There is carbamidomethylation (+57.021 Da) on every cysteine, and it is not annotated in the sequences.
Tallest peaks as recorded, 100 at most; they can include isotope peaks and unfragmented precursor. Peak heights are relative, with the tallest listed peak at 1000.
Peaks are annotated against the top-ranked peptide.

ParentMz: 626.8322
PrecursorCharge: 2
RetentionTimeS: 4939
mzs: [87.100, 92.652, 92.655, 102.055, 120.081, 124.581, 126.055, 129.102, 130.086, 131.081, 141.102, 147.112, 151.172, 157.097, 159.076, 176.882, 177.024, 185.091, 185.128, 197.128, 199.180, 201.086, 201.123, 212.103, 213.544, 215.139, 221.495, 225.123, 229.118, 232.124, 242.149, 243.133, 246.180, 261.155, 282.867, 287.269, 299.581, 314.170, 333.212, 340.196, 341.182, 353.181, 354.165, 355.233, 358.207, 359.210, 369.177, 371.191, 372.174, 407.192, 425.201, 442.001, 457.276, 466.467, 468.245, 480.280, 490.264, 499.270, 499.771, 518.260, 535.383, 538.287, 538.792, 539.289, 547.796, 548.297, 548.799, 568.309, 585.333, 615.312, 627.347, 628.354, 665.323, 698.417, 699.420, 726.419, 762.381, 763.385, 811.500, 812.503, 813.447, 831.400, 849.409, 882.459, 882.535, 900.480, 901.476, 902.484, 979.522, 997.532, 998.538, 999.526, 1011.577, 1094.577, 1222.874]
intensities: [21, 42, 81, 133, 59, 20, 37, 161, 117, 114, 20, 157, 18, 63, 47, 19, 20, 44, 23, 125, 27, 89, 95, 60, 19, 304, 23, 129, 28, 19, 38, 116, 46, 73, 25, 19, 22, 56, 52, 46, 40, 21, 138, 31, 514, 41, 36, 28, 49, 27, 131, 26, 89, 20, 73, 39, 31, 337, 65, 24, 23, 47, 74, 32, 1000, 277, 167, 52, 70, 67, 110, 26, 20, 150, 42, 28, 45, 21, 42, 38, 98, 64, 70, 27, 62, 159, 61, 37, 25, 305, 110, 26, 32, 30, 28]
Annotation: {"147.112": "y1+ +K", "246.180": "y2+ +V", "333.212": "y3+ +S", "480.280": "y4+ +F", "726.419": "y6+ +VF", "813.447": "y7+ +S", "900.480": "y8+ +S", "997.532": "y9+ +P", "499.270": "y9++", "1094.577": "y10+ +P", "547.796": "y10++", "159.076": "b2+ +SA", "353.181": "b4+ +PP", "129.102": "y1-H2O+", "130.086": "y1-NH3+", "979.522": "y9-H2O+", "490.264": "y9-H2O++", "538.792": "y10-H2O++", "131.081": "a2+", "157.097": "internal-PS-CO", "185.091": "internal-PS", "369.177": "internal-PPSS", "371.191": "internal-PSSV", "468.245": "internal-PPSSV", "518.260": "internal-PSSVF", "615.312": "internal-PPSSVF", "665.323": "internal-PSSVFF", "120.081": "immonium F", "499.771": "y9++ iso1", "539.289": "y10-H2O++ iso1", "548.297": "y10++ iso1", "548.799": "y10++ iso2", "901.476": "y8+ iso1", "902.484": "y8+ iso2", "998.538": "y9+ iso1"}
Match: SAPPSSVFFSVK
Confidence: secure
Modifications: none; Chemical formula: C59H89N13O17; Precursor mass error: -0.1 ppm; Bond coverage: 9 of 11; Protein's organism: Sparus aurata; Measured neutral mass: 1251.650 Da; Order not shown by the fragments: S1-A2, V7-F8
Likely co-fragmented peptide: ELEALIQVPNK/2 at m/z 627.36, with b2+ 243.133, y2+ 261.155, y3+ 358.207, b3+ 372.174, y4+ 457.276, y5+ 585.333, y6+ 698.417, y7+ 811.500, y8+ 882.535, y9+ 1011.577

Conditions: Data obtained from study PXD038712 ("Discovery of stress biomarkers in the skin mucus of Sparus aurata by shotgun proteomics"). Species of origin: Sparus aurata. Sample details: material: skin mucus; treatment: hypoxia. Digestion was done with trypsin. Instrument | Q Exactive.